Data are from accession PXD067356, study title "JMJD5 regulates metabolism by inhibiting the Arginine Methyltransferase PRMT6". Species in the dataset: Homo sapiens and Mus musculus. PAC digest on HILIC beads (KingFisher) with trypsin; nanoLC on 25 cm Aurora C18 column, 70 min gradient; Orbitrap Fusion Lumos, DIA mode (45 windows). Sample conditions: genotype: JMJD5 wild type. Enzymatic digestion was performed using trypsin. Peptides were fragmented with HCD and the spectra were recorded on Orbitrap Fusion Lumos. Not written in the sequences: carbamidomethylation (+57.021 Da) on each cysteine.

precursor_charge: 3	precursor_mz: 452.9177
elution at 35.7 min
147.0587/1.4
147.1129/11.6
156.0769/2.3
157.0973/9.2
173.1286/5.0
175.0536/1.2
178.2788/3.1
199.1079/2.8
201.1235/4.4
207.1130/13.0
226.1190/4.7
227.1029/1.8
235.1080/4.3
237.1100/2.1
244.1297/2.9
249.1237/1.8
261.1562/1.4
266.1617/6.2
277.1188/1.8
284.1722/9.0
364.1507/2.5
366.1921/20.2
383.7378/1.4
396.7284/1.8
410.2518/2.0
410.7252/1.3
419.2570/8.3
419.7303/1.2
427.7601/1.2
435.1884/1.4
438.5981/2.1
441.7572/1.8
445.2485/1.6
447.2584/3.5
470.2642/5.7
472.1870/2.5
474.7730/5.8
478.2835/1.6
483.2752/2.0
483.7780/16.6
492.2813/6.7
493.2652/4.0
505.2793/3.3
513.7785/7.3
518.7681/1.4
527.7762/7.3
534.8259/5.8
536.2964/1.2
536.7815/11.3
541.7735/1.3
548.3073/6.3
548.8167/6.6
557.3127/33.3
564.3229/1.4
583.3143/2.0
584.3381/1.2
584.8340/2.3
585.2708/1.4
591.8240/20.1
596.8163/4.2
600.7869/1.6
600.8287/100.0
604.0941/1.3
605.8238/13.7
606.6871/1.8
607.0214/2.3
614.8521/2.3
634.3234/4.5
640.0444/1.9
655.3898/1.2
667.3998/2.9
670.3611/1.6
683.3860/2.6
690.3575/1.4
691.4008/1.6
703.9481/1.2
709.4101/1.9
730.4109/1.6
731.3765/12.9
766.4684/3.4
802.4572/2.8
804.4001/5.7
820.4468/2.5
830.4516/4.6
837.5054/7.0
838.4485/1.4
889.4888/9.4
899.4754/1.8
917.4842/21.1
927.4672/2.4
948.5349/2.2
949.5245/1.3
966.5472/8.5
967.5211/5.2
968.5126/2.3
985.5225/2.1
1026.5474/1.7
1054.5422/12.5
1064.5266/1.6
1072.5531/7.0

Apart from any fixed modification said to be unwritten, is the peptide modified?
Yes, modified as follows: carbamylation on the N-terminus.

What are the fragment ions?
147.1129 → y1+ +K
284.1722 → y2+ +H
667.3998 → y5+ +RNI
766.4684 → y6+ +V
383.7378 → y6++
837.5054 → y7+ +A
419.2570 → y7++
966.5472 → y8+ +E
483.7780 → y8++
557.3127 → y9++ +F
600.8287 → y10++ +S
157.0973 → b1+ +(carb)-L
244.1297 → b2+ +S
605.8238 → b10++
266.1617 → y2-H2O+
948.5349 → y8-H2O+
949.5245 → y8-NH3+
474.7730 → y8-H2O++
548.3073 → y9-H2O++
591.8240 → y10-H2O++
226.1190 → b2-H2O+
596.8163 → b10-H2O++
207.1130 → internal-SF-CO
235.1080 → internal-SF
249.1237 → internal-FE-CO
277.1188 → internal-FE
364.1507 → internal-SFE
435.1884 → internal-SFEA

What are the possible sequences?
(carb)-LSFEAVRNIHK
Confidence: 0.90